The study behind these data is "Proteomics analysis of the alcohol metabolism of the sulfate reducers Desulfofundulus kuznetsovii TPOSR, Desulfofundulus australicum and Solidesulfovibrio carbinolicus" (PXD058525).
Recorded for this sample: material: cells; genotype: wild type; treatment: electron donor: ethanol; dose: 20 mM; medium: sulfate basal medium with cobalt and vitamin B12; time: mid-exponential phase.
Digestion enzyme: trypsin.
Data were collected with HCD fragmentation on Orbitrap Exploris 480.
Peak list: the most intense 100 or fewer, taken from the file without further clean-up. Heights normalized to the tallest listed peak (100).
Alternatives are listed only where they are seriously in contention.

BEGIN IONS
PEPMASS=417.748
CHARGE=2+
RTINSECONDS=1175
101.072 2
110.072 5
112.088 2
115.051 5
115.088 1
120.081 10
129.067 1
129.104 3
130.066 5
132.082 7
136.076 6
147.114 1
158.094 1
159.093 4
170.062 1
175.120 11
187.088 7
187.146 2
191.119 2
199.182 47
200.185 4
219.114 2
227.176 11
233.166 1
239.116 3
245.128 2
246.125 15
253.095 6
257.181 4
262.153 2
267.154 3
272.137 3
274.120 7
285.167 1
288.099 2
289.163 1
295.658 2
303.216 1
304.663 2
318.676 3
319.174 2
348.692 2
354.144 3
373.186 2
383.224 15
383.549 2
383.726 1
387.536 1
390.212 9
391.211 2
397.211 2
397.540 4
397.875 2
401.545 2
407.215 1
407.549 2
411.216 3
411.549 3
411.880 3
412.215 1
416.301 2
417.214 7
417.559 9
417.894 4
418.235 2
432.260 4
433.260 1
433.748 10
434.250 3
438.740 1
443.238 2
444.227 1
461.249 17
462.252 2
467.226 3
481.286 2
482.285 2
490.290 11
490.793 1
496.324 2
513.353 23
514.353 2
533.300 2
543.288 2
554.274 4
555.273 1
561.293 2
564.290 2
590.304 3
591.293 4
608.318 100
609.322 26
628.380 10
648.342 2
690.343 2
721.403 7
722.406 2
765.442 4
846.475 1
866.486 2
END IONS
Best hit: LIFATNR
ID confidence: confident
Calculated monoisotopic mass: 833.4759 Da; Cleavages seen: 6 of 6; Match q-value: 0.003
Peaks accounted for: 112.088 imm R-NH3, 120.081 imm F, 158.094 y1-NH3, 175.120 y1, 191.119 internal FA-CO, 199.182 a2, 200.185 a2 isotope, 219.114 internal FA, 227.176 b2, 272.137 y2-NH3, 289.163 y2, 295.658 y5-H2O^2+, 304.663 y5^2+, 373.186 y3-NH3, 390.212 y3, 391.211 y3 isotope, 443.238 y4-H2O, 444.227 y4-NH3, 461.249 y4, 462.252 y4 isotope, 590.304 y5-H2O, 591.293 y5-NH3, 608.318 y5, 609.322 y5 isotope, 721.403 y6, 722.406 y6 isotope
Likely also present: SWLTHDPLKR (3+, m/z 418.23): 274.120 b2, 303.216 y2, 416.301 y3, 513.353 y4, 628.380 y5, 765.442 y6, 866.486 y7